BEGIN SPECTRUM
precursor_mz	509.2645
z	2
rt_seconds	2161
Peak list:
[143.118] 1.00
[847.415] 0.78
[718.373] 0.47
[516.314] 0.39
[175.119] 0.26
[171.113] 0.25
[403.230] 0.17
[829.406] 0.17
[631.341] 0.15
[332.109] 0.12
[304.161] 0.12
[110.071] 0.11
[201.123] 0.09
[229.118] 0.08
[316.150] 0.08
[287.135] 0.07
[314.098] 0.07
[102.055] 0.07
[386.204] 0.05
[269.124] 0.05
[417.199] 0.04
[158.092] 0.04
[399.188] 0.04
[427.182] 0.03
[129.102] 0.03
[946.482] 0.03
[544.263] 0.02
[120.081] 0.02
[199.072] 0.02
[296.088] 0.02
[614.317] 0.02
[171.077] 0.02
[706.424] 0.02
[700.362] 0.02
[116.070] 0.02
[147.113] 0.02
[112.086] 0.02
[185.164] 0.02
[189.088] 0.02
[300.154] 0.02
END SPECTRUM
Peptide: AVESDLVER, probability 99%
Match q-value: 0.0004
Observed mass: 1016.514 Da
Labelled peaks:
imm. E	102.06
imm. R-NH3	112.09
a2	143.12
y1-NH3	158.09
b2	171.11
y1	175.12
VE-CO internal	201.12
VE internal	229.12
y2-NH3	287.14
b3	300.15
y2	304.16
ESD-H2O internal	314.10
VES internal	316.15
ESD internal	332.11
y3-NH3	386.20
y3	403.23
y4	516.31
y5-NH3	614.32
y5	631.34
y6-H2O	700.36
y6	718.37
y7-H2O	829.41
y7	847.42
y8	946.48

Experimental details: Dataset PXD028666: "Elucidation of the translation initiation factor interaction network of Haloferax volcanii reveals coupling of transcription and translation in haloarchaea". Organism of origin: Haloferax volcanii. The protease here was trypsin. Note that the data were acquired on LTQ Orbitrap Velos with HCD fragmentation.